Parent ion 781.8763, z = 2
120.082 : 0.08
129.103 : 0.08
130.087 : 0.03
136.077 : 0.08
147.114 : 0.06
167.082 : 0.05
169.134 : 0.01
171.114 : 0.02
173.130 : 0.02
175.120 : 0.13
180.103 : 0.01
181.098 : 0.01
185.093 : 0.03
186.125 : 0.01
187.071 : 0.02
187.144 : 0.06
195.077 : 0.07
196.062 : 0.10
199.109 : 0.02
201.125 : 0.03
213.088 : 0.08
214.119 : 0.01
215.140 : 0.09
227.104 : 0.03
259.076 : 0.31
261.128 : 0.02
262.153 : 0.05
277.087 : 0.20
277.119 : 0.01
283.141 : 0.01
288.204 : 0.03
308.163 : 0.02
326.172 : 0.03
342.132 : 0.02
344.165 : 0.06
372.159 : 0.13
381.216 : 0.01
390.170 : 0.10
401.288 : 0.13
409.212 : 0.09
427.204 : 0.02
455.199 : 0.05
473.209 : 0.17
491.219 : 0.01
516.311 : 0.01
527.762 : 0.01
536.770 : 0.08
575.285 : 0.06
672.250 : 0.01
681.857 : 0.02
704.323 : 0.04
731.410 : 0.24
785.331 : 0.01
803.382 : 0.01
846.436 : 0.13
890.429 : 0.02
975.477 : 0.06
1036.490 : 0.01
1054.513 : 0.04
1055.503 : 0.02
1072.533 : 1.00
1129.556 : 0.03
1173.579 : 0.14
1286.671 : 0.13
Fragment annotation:
175.120 → y1 +R
288.204 → y2 +I
401.288 → y3 +L
516.311 → y4 +D
731.410 → y7 +GSA
846.436 → y8 +D
975.477 → y9 +E
1072.533 → y10 +P
536.770 → y10²⁺
1173.579 → y11 +T
1286.671 → y12 +L
277.087 → b2 +EM[Oxidation]
390.170 → b3 +L
491.219 → b4 +T
1054.513 → y10-H2O
1055.503 → y10-NH3
527.762 → y10-H2O²⁺
213.088 → b2-CH4SO
259.076 → b2-H2O
326.172 → b3-CH4SO
372.159 → b3-H2O
473.209 → b4-H2O
171.114 → internal-TP-CO
181.098 → internal-TP-H2O
187.071 → internal-AD
187.144 → internal-LT-CO
199.109 → internal-TP
215.140 → internal-LT
227.104 → internal-PE
261.128 → internal-M[Oxidation]L
342.132 → internal-PED
Interpretation: EM[Oxidation]LTPEDGSADLIR
Estimated confidence: high, 99%
Formula: C64H107N17O26S; Share of listed intensity explained: 74%; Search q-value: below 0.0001; Measured neutral mass: 1561.738 Da; Residues the ladder does not order: E1-M2, G8-A10

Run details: In terms of species, the sample is from Arabidopsis thaliana. Experimental condition: strain: Col-0; genotype: wild type; material: seedlings (cotyledons); treatment: lincomycin; time: 6 days after sowing; extract: soluble protein fraction. Peptides were generated by digestion with trypsin. Acquisition instrument: Q Exactive.